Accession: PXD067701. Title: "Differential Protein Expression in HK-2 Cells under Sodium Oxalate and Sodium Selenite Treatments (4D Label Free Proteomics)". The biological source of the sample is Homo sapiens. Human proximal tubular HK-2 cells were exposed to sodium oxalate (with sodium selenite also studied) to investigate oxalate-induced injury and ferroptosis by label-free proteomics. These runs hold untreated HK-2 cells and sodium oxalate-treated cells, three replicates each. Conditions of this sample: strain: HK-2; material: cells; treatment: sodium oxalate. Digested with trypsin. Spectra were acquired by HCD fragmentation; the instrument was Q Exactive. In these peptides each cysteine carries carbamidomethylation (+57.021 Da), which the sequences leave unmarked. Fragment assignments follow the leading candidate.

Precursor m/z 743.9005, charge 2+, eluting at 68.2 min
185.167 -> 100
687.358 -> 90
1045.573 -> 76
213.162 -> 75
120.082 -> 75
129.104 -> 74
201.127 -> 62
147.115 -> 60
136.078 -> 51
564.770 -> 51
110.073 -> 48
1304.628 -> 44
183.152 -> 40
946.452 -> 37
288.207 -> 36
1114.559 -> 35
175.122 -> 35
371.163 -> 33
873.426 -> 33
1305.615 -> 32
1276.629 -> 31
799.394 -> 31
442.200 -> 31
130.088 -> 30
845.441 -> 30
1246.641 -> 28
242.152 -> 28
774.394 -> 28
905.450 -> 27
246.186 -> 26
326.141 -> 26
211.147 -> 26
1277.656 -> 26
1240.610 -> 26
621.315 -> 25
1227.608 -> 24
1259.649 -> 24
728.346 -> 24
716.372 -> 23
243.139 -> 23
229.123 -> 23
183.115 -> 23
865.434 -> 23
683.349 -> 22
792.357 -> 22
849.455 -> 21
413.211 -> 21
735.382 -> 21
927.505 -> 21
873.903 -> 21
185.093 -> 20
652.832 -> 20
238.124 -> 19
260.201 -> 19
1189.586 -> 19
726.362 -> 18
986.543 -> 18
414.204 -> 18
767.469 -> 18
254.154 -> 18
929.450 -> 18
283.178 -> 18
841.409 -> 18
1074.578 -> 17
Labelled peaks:
mz,ion
147.12,y1
246.19,y2
767.47,y7
927.51,y8
1074.58,y9
1189.59,y10
1276.63,y11
687.36,y12^2+
211.15,b2
413.21,b4
564.77,b10^2+
621.32,b11^2+
129.10,y1-H2O
130.09,y1-NH3
1259.65,y11-NH3
183.15,a2
735.38,precursor-NH3^2+
110.07,Imm-H
120.08,Imm-F
Candidate: LPSDFCGLTHLVK (confidence 99%)
Modifications: only the fixed ones; Molecular formula: C67H107N17O19S; Precursor mass error: +14.4 ppm; Source protein: Leucine-rich repeat-containing protein 59 (LRRC59, Q96AG4); Protein's organism: Homo sapiens; Precursor neutral mass: 1485.786 Da; Cleavage: one end was not made by the enzyme